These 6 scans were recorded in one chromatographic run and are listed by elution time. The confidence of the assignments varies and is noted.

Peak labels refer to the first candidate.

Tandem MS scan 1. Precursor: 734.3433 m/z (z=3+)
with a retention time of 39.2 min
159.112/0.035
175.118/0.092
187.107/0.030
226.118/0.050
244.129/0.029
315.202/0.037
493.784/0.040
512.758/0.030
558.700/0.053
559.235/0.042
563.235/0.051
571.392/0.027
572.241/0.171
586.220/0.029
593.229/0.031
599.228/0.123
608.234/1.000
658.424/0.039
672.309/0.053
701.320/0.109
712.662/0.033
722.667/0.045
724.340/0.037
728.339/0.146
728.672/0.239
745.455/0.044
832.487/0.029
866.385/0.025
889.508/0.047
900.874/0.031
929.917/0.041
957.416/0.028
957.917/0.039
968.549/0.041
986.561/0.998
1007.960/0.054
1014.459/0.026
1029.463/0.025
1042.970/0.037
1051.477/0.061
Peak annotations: 175.118 -> y1 +R; 571.392 -> y5; 658.424 -> y6 +S; 745.455 -> y7 +S; 832.487 -> y8 +S; 889.508 -> y9 +G; 986.561 -> y10 +P; 493.784 -> y10 2+; 929.917 -> y18 2+; 1007.960 -> y20 2+ +GV; 672.309 -> y20 3+; 1051.477 -> y21 2+ +S; 701.320 -> y21 3+; 187.107 -> b2 +VS; 244.129 -> b3 +G; 968.549 -> y10-H2O; 1042.970 -> y21-NH3 2+; 226.118 -> b3-H2O; 159.112 -> a2; 728.339 -> precursor-H2O 3+; 728.672 -> precursor-NH3 3+
Proposed sequence: VSGVQMTQSSGDPGSSSGILIR with a calcium ion in place of two protons (+37.947 Da); the site is not settled [fairly high]

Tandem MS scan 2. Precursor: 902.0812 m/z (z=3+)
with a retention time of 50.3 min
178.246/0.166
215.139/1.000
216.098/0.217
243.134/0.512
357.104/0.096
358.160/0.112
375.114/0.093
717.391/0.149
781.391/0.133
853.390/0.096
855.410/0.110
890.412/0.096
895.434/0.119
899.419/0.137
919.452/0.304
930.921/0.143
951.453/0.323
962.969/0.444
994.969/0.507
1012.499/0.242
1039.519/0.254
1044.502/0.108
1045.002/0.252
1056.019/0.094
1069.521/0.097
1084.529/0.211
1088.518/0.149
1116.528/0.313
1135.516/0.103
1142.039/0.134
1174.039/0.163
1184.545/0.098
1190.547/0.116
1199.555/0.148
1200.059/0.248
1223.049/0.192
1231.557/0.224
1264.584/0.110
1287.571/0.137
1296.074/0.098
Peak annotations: 781.391 -> y6; 895.434 -> y7 +N; 853.390 -> y15 2+; 951.453 -> y17 2+ +PV; 994.969 -> y18 2+ +S; 1044.502 -> y19 2+ +V; 1116.528 -> y21 2+ +GS; 1174.039 -> y22 2+ +D; 1231.557 -> y23 2+ +D; 1296.074 -> y24 2+ +E; 243.134 -> b2 +IE; 358.160 -> b3 +D; 717.391 -> y6-CH4SO; 919.452 -> y17-CH4SO 2+; 962.969 -> y18-CH4SO 2+; 1012.499 -> y19-CH4SO 2+; 1084.529 -> y21-CH4SO 2+; 1142.039 -> y22-CH4SO 2+; 1199.555 -> y23-CH4SO 2+; 1223.049 -> y23-NH3 2+; 1287.571 -> y24-NH3 2+; 215.139 -> a2; 375.114 -> DDGS internal; 1045.002 -> y19 2+ isotope; 1200.059 -> y23-CH4SO 2+ isotope
Proposed sequence: IEDDGSVSPVSDISTLGVNPNYLM(ox)K and a calcium ion in place of two protons (+37.947 Da), position not fixed by the fragments [low]

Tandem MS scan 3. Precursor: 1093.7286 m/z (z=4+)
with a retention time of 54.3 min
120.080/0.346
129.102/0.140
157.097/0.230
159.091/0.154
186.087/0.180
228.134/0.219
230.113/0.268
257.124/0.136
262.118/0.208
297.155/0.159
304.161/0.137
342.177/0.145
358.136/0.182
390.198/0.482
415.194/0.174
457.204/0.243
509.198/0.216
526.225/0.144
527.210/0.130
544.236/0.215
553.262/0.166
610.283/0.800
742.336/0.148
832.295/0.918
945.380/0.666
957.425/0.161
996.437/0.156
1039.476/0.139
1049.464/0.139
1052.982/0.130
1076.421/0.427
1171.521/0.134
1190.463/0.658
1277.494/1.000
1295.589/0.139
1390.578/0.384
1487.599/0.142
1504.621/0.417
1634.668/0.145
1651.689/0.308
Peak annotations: 390.198 -> y3 +NEK; 553.262 -> y4 +Y; 610.283 -> y5 +G; 832.295 -> y6 +C(cys); 945.380 -> y7 +L; 1076.421 -> y8 +M; 1190.463 -> y9 +N; 1277.494 -> y10 +S; 1390.578 -> y11 +L; 1504.621 -> y12 +N; 1651.689 -> y13 +F; 157.097 -> b2 +VG; 228.134 -> b3 +A; 342.177 -> b4 +N; 457.204 -> b5 +D; 544.236 -> b6 +S; 742.336 -> b8 +PT; 957.425 -> b10 +SQ; 1171.521 -> b12 +VD; 996.437 -> b18 2+; 1052.982 -> b19 2+ +I; 1295.589 -> b24 2+; 1487.599 -> y12-NH3; 1634.668 -> y13-NH3; 526.225 -> b6-H2O; 527.210 -> b6-NH3; 1039.476 -> b11-NH3; 129.102 -> a2; 186.087 -> AN internal; 230.113 -> TQ internal; 257.124 -> GQA internal; 262.118 -> FN internal; 358.136 -> GAND internal; 415.194 -> TQGQ internal; 120.080 -> immonium F; 159.091 -> immonium W
Proposed sequence: VGANDSPTSQVDNDNKYWITQGQAMFNLSNMLC(cys)GYNEK [fairly high]
PTMs: cysteinylation on C33
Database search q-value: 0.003
Residues whose order the peaks leave open: V1-G2, P7-T8, S9-Q10, V11-D12, N13-W18, T20-A24, N36-K38

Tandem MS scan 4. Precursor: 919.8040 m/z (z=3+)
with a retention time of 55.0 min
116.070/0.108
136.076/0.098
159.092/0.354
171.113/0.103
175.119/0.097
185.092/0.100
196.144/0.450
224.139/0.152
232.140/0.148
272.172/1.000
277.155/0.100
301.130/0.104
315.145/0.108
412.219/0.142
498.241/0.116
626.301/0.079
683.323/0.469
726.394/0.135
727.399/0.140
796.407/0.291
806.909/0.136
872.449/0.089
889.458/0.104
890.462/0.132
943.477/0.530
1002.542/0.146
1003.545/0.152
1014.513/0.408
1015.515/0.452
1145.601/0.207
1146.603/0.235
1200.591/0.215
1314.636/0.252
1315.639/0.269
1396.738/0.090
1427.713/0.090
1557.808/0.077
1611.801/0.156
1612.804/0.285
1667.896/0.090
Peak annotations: 175.119 -> y1 +R; 232.140 -> y2 +G; 498.241 -> y4 +HE; 626.301 -> y5 +Q; 683.323 -> y6 +G; 796.407 -> y7 +L; 943.477 -> y8 +F; 1014.513 -> y9 +A; 1200.591 -> y10 +W; 1314.636 -> y11 +N; 1427.713 -> y12 +I; 1611.801 -> y14 +PS; 1146.603 -> b8; 1557.808 -> b12; 872.449 -> b13 2+ +W; 171.113 -> LG internal; 185.092 -> PS internal; 277.155 -> IY internal; 301.130 -> NW internal; 315.145 -> QW internal; 412.219 -> PSIN internal; 136.076 -> immonium Y; 159.092 -> immonium W; 1015.515 -> y9 isotope; 1315.639 -> y11 isotope; 1612.804 -> y14 isotope
Proposed sequence: K(cam)QWQIYIEPSINWAFLGQHEGR [low] / (cam)-KQWQIYIEPSINWAFLGQHEGR [very low]
Positional isomers that this scan does not fully resolve.

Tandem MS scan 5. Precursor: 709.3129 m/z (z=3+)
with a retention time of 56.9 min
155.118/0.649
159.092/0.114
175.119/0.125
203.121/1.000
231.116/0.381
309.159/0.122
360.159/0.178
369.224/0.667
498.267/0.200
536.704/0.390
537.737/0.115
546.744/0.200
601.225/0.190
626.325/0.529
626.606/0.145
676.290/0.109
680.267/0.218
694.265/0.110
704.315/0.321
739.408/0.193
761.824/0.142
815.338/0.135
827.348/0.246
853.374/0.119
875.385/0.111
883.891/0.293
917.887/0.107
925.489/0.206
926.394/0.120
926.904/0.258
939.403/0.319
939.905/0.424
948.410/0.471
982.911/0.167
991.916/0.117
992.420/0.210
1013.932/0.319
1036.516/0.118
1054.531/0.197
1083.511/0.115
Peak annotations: 175.119 -> y1 +R; 369.224 -> y3 +PP; 498.267 -> y4 +E; 626.325 -> y5 +Q; 739.408 -> y6 +I; 925.489 -> y7 +W; 1054.531 -> y8 +E; 704.315 -> y11 2+ +TVD(ca); 761.824 -> y12 2+ +D; 827.348 -> y13 2+ +M; 883.891 -> y14 2+ +L; 948.410 -> y15 2+ +E; 1013.932 -> y16 2+ +M; 676.290 -> y16 3+; 231.116 -> b2 +VM; 360.159 -> b3 +E; 1036.516 -> y8-H2O; 875.385 -> y14-NH3 2+; 939.403 -> y15-H2O 2+; 939.905 -> y15-NH3 2+; 203.121 -> a2; 159.092 -> immonium W
Proposed sequence: VMELMDTVDEWIQEPPR + a calcium ion in place of two protons (+37.947 Da) (site open) [fairly high]

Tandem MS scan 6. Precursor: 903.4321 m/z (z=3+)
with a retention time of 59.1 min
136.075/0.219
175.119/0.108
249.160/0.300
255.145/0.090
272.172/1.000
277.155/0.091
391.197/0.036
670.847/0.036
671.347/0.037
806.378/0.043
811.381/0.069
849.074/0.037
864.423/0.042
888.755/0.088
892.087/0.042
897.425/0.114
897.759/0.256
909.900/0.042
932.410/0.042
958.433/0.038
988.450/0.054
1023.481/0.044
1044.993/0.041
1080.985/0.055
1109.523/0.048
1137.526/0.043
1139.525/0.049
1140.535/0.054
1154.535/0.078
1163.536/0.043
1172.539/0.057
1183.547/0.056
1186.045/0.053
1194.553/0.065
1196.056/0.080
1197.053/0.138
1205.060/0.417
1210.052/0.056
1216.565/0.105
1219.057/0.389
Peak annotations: nothing assigned
Proposed sequence: not identified

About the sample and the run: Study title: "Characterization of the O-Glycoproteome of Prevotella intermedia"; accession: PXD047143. The sample derives from Prevotella intermedia ATCC 25611 = DSM 20706. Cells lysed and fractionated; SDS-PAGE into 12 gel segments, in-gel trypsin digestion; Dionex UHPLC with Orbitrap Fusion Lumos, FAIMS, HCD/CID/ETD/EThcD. Experimental condition: strain: ATCC 25611. The proteins underwent trypsin digestion. Note that the instrument was Orbitrap Fusion Lumos.